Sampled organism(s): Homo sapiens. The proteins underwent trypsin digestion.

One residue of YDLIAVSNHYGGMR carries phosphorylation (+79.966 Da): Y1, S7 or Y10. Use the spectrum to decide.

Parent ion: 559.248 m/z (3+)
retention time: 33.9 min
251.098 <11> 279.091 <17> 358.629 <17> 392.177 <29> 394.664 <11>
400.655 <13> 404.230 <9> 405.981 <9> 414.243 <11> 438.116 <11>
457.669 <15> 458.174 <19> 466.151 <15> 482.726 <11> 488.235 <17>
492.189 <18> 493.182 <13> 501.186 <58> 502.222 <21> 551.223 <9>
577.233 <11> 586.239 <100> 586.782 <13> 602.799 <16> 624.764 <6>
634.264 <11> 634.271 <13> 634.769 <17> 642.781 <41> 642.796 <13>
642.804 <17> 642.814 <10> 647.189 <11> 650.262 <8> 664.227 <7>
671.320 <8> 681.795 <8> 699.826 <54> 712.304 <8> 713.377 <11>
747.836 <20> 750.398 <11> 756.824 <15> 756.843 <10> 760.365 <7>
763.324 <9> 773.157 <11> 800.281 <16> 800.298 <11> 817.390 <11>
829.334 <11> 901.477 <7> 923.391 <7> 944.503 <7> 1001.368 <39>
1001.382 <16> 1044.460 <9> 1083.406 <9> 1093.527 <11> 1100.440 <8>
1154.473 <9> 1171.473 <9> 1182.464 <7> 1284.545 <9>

It sits on Y10: YDLIAVSNHY[Phospho]GGMR. Agreement with y6(2+) at 400.655, y7(2+) at 457.669 and y6 at 800.298 is found for Y10 but not for S7. Localization to Y10 is in line with y8(2+) at 501.186, y10(2+) at 586.239 and y11(2+) at 642.781; localization to Y1 is not.

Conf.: 99%
What each peak is: 800.298 is y6 | 400.655 is y6(2+) | 457.669 is y7(2+) +N | 1001.368 is y8 +S | 501.186 is y8(2+) | 1100.440 is y9 +V | 1171.473 is y10 +A | 586.239 is y10(2+) | 1284.545 is y11 +I | 642.781 is y11(2+) | 756.843 is y13(2+) +DL | 392.177 is b3 +YDL | 492.189 is y8-H2O(2+) | 1083.406 is y9-NH3 | 577.233 is y10-H2O(2+) | 634.271 is y11-NH3(2+) | 747.836 is y13-H2O(2+) | 251.098 is a2 | 438.116 is HY[Phospho]G internal | 634.769 is y11-NH3(2+) iso1